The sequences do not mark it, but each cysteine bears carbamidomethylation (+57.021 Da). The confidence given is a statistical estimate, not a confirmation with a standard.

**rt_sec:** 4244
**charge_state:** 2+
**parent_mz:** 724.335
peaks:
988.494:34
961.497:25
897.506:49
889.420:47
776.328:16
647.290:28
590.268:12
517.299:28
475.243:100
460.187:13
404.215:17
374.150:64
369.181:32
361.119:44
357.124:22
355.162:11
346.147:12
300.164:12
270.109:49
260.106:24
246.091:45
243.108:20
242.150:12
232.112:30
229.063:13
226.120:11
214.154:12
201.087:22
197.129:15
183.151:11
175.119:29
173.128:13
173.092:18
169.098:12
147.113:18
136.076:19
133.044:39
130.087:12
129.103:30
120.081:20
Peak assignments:
175.119  y1 +R
475.243  y4 +GGW
590.268  y5 +N(deam)
647.290  y6 +G
776.328  y7 +E
889.420  y8 +I
988.494  y9 +V
201.087  b2 +AE
361.119  b3 +C
460.187  b4 +V
173.092  a2
133.044  immonium C(cam)
First choice: AECVVIEGN(deam)GGWR, very high
Modified residues: deamidation on N9; Molecular formula: C61H94N18O21S; Monoisotopic mass: 1446.6562 Da; Explained intensity: 39%; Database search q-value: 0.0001; Source protein: ATP-dependent dethiobiotin synthetase BioD (bioD_2, A0A0J1CFJ2); Position in protein: 103-115; Neutral mass: 1446.655 Da; Residues the ladder does not order: A1-E2, G10-W12

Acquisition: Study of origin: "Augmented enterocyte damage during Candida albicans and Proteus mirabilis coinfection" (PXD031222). The study's record names Candida albicans and Proteus mirabilis HI4320. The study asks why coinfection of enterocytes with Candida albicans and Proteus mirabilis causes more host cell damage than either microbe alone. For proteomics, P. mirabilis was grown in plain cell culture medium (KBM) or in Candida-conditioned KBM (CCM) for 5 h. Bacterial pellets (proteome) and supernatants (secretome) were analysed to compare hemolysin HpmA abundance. Sample conditions: strain: HI4320; medium: KBM cell culture medium; treatment: none (unconditioned medium); time: 5 h. The sample was digested using trypsin. The instrument in this experiment was Q Exactive HF.